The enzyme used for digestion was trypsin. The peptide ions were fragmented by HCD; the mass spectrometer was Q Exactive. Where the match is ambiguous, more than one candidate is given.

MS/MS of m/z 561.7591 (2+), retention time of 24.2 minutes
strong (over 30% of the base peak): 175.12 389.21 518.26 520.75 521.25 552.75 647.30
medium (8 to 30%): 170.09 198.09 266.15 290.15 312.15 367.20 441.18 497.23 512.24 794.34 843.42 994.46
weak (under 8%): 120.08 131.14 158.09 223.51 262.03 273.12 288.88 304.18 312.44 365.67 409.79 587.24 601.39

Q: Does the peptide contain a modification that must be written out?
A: Yes; oxidation on M4.

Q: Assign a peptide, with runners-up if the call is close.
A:
1. QSLM(ox)EEVDR | 99%

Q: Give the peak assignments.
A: y1-NH3 158.09, y1 175.12, b2-H2O 198.09, y2-NH3 273.12, y2 290.15, b3-NH3 312.15, y3 389.21, y4 518.26, precursor-H2O^2 552.75, b5-H2O 587.24, y5 647.30, y6 794.34, y7-CH4SO 843.42, y8 994.46

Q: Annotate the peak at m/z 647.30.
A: That's y5 at m/z 647.30, in other words the last 5 residues (EEVDR), charge 1+.

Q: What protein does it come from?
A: RNA polymerase-binding transcription factor DksA (dksA, A0A2K8UC87), residues 48 to 56.